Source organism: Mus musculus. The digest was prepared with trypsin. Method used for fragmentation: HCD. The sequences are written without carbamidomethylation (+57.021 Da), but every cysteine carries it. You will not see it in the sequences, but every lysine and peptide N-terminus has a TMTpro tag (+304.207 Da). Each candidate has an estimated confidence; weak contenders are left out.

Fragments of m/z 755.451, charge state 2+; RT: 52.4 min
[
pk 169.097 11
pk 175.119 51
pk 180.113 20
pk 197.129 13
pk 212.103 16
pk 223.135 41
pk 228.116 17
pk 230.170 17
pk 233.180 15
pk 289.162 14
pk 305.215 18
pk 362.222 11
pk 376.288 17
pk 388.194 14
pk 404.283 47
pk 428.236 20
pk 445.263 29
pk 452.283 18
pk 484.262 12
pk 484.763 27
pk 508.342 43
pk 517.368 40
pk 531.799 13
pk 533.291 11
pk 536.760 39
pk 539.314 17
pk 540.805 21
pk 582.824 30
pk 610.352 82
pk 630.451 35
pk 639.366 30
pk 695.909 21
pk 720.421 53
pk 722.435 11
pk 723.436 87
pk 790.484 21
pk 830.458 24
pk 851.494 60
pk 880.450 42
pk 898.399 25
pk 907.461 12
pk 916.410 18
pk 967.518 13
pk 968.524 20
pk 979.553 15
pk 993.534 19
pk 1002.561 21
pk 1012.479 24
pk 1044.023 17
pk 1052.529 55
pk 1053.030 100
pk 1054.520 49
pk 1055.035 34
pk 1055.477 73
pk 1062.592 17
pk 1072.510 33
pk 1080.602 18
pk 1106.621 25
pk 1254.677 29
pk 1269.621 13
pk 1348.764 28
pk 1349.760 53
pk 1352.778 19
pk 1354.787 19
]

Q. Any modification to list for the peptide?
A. None.

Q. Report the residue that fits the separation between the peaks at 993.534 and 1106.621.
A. The gap equals 113.087 and corresponds to leucine or isoleucine (L/I), which has a residue mass of 113.084.

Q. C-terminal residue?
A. Lysine, K.

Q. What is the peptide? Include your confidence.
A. VLICPDGK (high)

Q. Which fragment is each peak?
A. 508.342 is y2 +GK; 720.421 is y4 +PD; 880.450 is y5 +C; 993.534 is y6 +I; 1106.621 is y7 +L; 404.283 is b1 +V; 517.368 is b2 +L; 630.451 is b3 +I; 790.484 is b4 +C; 1002.561 is b6 +PD; 376.288 is a1; 305.215 is intact tag

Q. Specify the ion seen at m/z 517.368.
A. The signal at m/z 517.368 is annotated b2: the first 2 residues (VL), charge 1+.

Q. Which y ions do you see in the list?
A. y2, y4, y5, y6 and y7.

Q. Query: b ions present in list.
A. b1, b2, b3, b4 and b6.